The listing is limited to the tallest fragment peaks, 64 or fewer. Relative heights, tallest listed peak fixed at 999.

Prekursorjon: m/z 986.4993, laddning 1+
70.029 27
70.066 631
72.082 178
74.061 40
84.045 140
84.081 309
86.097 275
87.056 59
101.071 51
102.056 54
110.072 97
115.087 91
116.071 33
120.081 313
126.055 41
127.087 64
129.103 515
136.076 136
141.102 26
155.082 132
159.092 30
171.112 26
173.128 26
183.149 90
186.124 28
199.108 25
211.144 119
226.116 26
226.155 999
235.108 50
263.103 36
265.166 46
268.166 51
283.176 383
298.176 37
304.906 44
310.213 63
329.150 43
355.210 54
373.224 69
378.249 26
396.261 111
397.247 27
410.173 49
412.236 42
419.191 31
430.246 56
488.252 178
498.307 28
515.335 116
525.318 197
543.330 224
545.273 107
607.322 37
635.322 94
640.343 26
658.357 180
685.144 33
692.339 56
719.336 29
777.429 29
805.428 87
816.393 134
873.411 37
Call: IGPKFDFY - almost certain
PTMs: none
Molecular formula: C50H67N9O12
Calculated mass: 985.4909 Da
Backbone bonds with an ion: 7 of 7
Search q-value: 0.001
Species: Hermetia illucens
Precursor neutral mass: 985.492 Da
Ion assignments: 70.066 [Imm-P], 283.176 [internal GPK], 120.081 [Imm-F], 84.081 [Imm-K-17], 86.097 [Imm-L/I], 543.330 [b5], 525.318 [b5-18], 658.357 [b6], 488.252 [internal PKFD], 136.076 [Imm-Y], 816.393 [y6], 515.335 [a5], 396.261 [b4], 635.322 [internal PKFDF], 805.428 [b7], 373.224 [internal PKF], 430.246 [internal GPKF], 268.166 [b3], 410.173 [internal FDF], 329.150 [y2], 873.411 [y7], 777.429 [a7], 719.336 [y5], 640.343 [b6-18], 171.112 [b2], 378.249 [b4-18]

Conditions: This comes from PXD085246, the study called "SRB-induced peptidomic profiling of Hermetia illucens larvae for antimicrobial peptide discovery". Taxonomy: Hermetia illucens. Sample details: material: whole larvae; time: fifth-instar larvae, 24 h after challenge; treatment: untreated control; extract: 8 M urea lysate, ultrafiltration filtrate (peptides). No enzymatic digestion preceded the measurement of these peptides. The fragmentation method was HCD, and the measurements were made on Q Exactive HF-X.